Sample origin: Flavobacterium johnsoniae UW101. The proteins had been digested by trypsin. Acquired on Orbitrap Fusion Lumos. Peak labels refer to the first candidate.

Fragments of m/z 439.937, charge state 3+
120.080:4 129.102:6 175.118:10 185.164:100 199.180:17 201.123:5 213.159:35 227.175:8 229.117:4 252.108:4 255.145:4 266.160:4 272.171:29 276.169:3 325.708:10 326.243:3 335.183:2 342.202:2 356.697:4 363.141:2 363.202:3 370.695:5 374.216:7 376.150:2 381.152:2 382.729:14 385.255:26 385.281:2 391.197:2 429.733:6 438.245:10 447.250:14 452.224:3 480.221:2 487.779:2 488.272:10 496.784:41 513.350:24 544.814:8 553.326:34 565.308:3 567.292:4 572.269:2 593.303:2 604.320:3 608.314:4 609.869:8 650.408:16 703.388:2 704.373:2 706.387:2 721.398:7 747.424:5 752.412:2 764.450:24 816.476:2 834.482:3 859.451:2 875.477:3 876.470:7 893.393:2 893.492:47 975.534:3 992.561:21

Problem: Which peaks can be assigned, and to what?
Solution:
- y1, 175.118
- y2, 272.171
- y3, 385.255
- y4, 513.350
- y5, 650.408
- y5^2+, 325.708
- y6, 764.450
- y6^2+, 382.729
- y7, 893.492
- y7^2+, 447.250
- y8, 992.561
- y8^2+, 496.784
- y9^2+, 553.326
- y10^2+, 609.869
- b2, 213.159
- b3, 326.243
- y2-NH3, 255.145
- y6-NH3, 747.424
- y6-NH3^2+, 374.216
- y7-H2O, 875.477
- y7-NH3, 876.470
- y7-H2O^2+, 438.245
- y8-NH3, 975.534
- y8-H2O^2+, 487.779
- y8-NH3^2+, 488.272
- y9-NH3^2+, 544.814
- a2, 185.164
- internal-LI-CO, 199.180
- internal-VE-CO, 201.123
- internal-LI, 227.175
- internal-VE, 229.117
- internal-NH, 252.108
- internal-HK, 266.160
- internal-IVE, 342.202
- internal-ENH-H2O, 363.141
- internal-ENH, 381.152
- internal-VENH, 480.221

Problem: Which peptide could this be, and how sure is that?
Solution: VLIVENHKLPR
Certainty: confident

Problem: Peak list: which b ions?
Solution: b2 and b3.